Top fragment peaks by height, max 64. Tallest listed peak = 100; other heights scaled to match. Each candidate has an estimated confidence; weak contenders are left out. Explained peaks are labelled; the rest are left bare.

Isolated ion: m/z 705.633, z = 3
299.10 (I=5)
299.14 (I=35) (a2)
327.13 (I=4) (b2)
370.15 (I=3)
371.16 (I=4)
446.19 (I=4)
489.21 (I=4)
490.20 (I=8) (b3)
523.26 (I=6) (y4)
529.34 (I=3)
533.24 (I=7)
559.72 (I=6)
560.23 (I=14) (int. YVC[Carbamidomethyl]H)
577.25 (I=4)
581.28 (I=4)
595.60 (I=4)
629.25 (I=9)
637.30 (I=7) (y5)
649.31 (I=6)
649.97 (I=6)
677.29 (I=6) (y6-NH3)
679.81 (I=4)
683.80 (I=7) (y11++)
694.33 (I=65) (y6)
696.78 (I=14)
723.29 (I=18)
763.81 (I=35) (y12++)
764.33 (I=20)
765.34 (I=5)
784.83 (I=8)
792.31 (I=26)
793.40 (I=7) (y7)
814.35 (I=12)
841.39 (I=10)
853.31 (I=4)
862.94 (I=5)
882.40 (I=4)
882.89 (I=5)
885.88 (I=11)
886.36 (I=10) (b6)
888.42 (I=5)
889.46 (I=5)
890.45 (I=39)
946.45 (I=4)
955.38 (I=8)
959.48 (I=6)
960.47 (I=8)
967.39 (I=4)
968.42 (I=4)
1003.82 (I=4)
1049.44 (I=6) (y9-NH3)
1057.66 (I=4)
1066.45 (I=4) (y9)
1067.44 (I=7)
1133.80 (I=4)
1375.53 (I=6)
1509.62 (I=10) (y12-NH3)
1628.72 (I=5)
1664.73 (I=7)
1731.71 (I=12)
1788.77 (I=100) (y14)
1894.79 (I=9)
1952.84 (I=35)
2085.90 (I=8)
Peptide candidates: {"YYYVC[Carbamidomethyl]HYC[Carbamidomethyl]P[Oxidation]VGNYQGR": 0.45, "YYYVC[Carbamidomethyl]H[Oxidation]YC[Carbamidomethyl]PVGNYQGR": 0.25}

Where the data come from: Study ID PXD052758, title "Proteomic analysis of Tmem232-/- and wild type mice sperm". The sample derives from Mus musculus. For digestion, trypsin was used. Spectra were acquired on timsTOF Pro. The peak lists were processed by MaxQuant, which moves fragments of known charge to their 1+ m/z.